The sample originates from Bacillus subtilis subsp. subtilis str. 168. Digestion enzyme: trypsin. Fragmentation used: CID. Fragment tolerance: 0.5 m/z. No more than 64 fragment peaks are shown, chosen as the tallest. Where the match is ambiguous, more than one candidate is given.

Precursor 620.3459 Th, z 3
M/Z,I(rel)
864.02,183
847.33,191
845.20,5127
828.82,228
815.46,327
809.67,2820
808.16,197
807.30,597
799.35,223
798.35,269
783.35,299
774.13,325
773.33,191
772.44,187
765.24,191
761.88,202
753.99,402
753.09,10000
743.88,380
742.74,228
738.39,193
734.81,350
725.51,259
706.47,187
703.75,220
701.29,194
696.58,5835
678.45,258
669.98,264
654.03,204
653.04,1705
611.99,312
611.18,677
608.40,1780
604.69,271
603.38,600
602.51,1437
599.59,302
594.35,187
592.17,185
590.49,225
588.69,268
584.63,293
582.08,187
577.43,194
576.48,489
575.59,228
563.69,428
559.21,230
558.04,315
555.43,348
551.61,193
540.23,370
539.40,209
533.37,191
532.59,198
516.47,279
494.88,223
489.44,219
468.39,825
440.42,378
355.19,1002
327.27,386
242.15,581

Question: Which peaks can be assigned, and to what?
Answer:
| m/z | ion |
|---|---|
| 753.09 | y14^2+ |
| 696.58 | y13^2+ |
| 845.20 | y16^2+ |
| 809.67 | y15^2+ |
| 653.04 | y12^2+ |
| 602.51 | y11^2+ |
| 355.19 | b4 |
| 468.39 | b5 |
| 242.15 | b3 |
| 555.43 | b6 |
| 725.51 | b8-18 |
| 494.88 | y9^2+ |

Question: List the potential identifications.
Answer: GIAIISTSQGVLTDKEAR
Estimated probability: 99%
Other contenders: none